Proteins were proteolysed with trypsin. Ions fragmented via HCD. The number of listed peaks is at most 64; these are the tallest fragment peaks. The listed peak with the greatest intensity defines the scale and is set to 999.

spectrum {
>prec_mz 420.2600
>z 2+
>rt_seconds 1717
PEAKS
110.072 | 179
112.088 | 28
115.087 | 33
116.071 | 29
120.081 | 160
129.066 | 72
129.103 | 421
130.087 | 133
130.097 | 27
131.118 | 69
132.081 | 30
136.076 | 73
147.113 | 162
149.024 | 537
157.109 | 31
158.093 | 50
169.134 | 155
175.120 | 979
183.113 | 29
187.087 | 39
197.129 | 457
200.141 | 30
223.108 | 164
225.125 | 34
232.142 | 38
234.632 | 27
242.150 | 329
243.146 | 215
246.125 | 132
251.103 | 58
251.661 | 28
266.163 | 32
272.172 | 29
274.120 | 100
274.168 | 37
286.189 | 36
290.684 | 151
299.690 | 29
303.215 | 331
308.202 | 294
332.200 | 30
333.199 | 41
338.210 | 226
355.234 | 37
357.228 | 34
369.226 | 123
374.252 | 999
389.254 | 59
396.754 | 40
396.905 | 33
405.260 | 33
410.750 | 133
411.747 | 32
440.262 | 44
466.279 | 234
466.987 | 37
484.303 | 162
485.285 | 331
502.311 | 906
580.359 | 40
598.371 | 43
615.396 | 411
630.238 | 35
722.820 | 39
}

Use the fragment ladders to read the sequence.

The precursor sits at m/z 420.2600 with charge 2+, so the neutral mass is 838.505 Da.

y ladder, read from the C-terminal end, beginning with water plus a proton (19.018):
y1 175.120: +156.102 = R
y2 303.215: +128.095 = K
y3 374.252: +71.037 = A
y4 502.311: +128.059 = Q
y5 615.396: +113.085 = L/I
What remains between the final y ion and the whole peptide (MH+)? 224.12 = a stretch that the mass alone does not identify

Reading from the N-terminal end, the b series starts at a proton (1.007):
b 225.125: +224.118 = a stretch that the mass alone does not identify
b 338.210: +113.085 = L/I

Result: [224.118 Da]LQAKR, incomplete where a mass is shown. L stands for leucine or isoleucine, which have the same mass.

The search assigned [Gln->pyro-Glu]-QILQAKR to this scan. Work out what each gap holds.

224.118 Da is [Gln->pyro-Glu]-QI, whose residues add up to 224.116.
Its calculated mass is 838.502 Da, and the precursor gives 838.505.

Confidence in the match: 0.99
Peak assignments: 374.25 = y3, 175.12 = y1, 502.31 = y4, 197.13 = a2, 615.40 = y5, 485.29 = y4-NH3, 303.22 = y2, 242.15 = LQ internal, 308.20 = y5²⁺, 338.21 = b3, 243.15 = y4-NH3²⁺, 484.30 = y4-H2O, 158.09 = y1-NH3, 598.37 = y5-NH3, 355.23 = ILQ internal, 286.19 = y2-NH3, 225.13 = b2, 357.23 = y3-NH3, 411.75 = p-NH3²⁺, 157.11 = y1-H2O, 200.14 = AK internal, 299.69 = y5-NH3²⁺, 112.09 = immonium R-NH3, 251.66 = y4²⁺